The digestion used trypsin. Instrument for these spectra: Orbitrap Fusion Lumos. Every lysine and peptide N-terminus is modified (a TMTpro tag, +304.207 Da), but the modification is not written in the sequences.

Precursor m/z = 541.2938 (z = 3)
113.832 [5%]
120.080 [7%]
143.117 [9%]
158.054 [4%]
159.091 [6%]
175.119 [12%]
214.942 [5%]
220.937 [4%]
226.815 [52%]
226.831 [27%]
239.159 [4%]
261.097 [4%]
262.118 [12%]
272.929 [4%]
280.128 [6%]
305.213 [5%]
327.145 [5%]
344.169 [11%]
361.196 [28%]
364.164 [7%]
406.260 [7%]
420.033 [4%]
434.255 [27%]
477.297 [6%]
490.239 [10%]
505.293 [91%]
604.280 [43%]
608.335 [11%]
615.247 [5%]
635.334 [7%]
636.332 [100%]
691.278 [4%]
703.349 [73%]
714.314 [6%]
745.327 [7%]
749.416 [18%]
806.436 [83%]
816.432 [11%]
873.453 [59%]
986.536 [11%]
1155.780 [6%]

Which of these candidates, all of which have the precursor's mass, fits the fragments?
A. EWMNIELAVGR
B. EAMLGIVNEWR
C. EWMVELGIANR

EAMLGIVNEWR, candidate B.

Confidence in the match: confident, 99%
Peak labels: 159.091 is imm(W), 175.119 is y1+, 305.213 is intact tag, 344.169 is y2-NH3+, 361.196 is y2+, 406.260 is a1+, 434.255 is b1+, 477.297 is a2+, 490.239 is y3+, 505.293 is b2+, 604.280 is y4+, 608.335 is a3+, 636.332 is b3+, 703.349 is y5+, 749.416 is b4+, 806.436 is b5+, 816.432 is y6+, 873.453 is y7+, 986.536 is y8+